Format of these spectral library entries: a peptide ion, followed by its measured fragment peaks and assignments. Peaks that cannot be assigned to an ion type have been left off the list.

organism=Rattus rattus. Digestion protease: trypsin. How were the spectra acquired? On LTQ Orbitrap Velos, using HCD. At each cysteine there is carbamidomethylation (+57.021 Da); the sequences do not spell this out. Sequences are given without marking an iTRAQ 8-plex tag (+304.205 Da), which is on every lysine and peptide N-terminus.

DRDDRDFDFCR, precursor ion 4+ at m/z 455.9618
- 112.087 = 21 (immonium R-NH3)
- 133.043 = 15 (immonium C(cam))
- 158.092 = 14 (y1-NH3)
- 175.119 = 49 (y1)
- 235.108 = 11 (int. DF-CO)
- 263.103 = 6 (int. DF)
- 272.136 = 11 (int. RD)
- 288.672 = 13 (b2^2+)
- 308.106 = 6 (int. FC)
- 318.123 = 22 (y2-NH3)
- 321.502 = 13 (b5^3+)
- 335.150 = 33 (y2)
- 346.186 = 29 (b3^2+)
- 359.844 = 39 (b6^3+)
- 387.163 = 10 (int. RDD)
- 403.700 = 35 (b4^2+)
- 420.236 = 41 (b1)
- 447.210 = 100 (b8^3+)
- 465.192 = 8 (y3-NH3)
- 467.871 = 12 (y10^3+)
- 473.232 = 10 (b5-NH3^2+)
- 482.218 = 98 (y3)
- 496.233 = 6 (b9^3+)
- 508.224 = 21 (y7^2+)
- 530.750 = 60 (b6-NH3^2+)
- 534.231 = 13 (int. DRDF)
- 565.738 = 29 (y8^2+)
- 597.246 = 39 (y4)
- 623.252 = 14 (y9^2+)
- 661.797 = 14 (b8-NH3^2+)
- 670.312 = 9 (b8^2+)
- 744.314 = 23 (y5)
- 859.340 = 14 (y6)
Confidence: near certain, 99%

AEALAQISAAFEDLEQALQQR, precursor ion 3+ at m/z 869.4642
- 101.071 = 8 (immonium Q)
- 158.092 = 9 (y1-NH3)
- 175.119 = 27 (y1)
- 183.112 = 7 (int. IS-H2O)
- 191.118 = 12 (int. AF-CO)
- 200.103 = 17 (int. AQ)
- 201.124 = 8 (int. IS)
- 219.112 = 8 (int. AF)
- 229.118 = 5 (int. DL)
- 240.098 = 11 (int. EQ-H2O)
- 242.149 = 5 (int. QI)
- 245.076 = 6 (int. ED)
- 249.125 = 6 (int. FE-CO)
- 258.107 = 6 (int. EQ)
- 277.117 = 10 (int. FE)
- 286.153 = 9 (y2-NH3)
- 303.176 = 19 (y2)
- 376.247 = 22 (b1)
- 392.144 = 16 (int. FED)
- 431.235 = 25 (y3)
- 505.290 = 42 (b2)
- 544.322 = 17 (y4)
- 548.332 = 5 (a3)
- 576.327 = 100 (b3)
- 615.358 = 18 (y5)
- 661.416 = 11 (a4)
- 689.410 = 91 (b4)
- 726.389 = 7 (y6-NH3)
- 743.412 = 17 (y6)
- 760.448 = 61 (b5)
- 860.513 = 6 (a6)
- 872.454 = 15 (y7)
- 888.505 = 66 (b6)
- 985.540 = 12 (y8)
- 1001.596 = 8 (b7)
- 1070.614 = 8 (b8-H2O)
- 1100.573 = 9 (y9)
- 1229.620 = 5 (y10)
Confidence: near certain, 99%